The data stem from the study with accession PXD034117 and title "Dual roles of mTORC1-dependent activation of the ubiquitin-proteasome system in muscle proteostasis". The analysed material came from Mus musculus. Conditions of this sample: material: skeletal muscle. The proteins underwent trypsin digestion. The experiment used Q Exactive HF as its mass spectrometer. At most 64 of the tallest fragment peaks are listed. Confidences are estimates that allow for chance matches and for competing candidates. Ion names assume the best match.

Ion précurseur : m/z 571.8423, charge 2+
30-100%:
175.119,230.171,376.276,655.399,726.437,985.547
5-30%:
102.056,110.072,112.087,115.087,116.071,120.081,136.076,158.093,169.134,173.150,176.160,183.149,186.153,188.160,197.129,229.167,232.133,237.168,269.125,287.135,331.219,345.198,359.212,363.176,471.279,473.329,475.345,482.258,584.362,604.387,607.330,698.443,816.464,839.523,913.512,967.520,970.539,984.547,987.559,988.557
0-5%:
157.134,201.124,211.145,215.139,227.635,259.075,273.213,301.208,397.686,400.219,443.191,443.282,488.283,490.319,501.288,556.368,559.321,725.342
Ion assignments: 175.119 (y(1)); 488.283 (y(4)); 559.321 (y(5)); 816.464 (y(8)); 471.279 (b(3)); 584.362 (b(4)); 655.399 (b(5)); 726.437 (b(6)); 839.523 (b(7)); 158.093 (y(1)-NH3); 287.135 (y(2)-NH3); 400.219 (y(3)-NH3); 443.282 (a(3)); 556.368 (a(4)); 698.443 (a(6)); 102.056 (imm(E)); 112.087 (imm(R-NH3)); 230.171 (whole tag)
Matches:
1. (tmt)-PGSLAALER - 0.99
Mods: a TMT 6/10/11-plex tag on the N-terminus
Formula: C47[13C]4H88N13[15N]O15
Calculated mass: 1141.6658 Da
Mass error: +3.7 ppm
Protein match: Smoothelin (Smtn, Q921U8)
Neutral mass: 1141.670 Da